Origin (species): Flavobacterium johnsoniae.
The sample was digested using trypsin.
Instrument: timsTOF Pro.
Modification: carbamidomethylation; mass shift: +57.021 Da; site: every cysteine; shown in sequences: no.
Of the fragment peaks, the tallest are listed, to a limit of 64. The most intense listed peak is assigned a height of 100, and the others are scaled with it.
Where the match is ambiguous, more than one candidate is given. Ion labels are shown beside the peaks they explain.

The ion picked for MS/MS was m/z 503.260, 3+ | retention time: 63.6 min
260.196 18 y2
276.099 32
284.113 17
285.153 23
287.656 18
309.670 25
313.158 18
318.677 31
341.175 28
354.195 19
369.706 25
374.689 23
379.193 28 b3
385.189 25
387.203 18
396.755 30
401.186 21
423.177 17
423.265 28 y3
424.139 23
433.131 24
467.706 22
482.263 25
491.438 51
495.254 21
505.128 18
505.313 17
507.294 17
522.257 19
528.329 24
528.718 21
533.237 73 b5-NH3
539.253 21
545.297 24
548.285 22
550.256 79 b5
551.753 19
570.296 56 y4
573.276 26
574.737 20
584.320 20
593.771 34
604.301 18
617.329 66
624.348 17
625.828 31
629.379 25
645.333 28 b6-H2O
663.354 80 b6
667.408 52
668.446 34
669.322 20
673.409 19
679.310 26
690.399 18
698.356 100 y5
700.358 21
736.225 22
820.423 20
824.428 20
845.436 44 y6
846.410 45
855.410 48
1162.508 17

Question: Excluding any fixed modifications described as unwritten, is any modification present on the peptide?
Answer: Yes, as follows: oxidation on M9.

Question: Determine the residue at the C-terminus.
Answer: It is lysine (K).

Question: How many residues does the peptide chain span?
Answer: 12 residues in total.

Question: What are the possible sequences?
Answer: SKYGNLFQM(ox)YLK - 99%

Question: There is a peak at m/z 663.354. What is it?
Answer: The annotation at m/z 663.354 is b6, which stands for the first 6 residues (SKYGNL), charge 1+.

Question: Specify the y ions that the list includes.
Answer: y2, y3, y4, y5 and y6.

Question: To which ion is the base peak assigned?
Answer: The ion y5 accounts for m/z 698.356: the last 5 residues (QMYLK), charge 1+.

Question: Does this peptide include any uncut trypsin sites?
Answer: The missed-cleavage count is 1, with no cut after K2.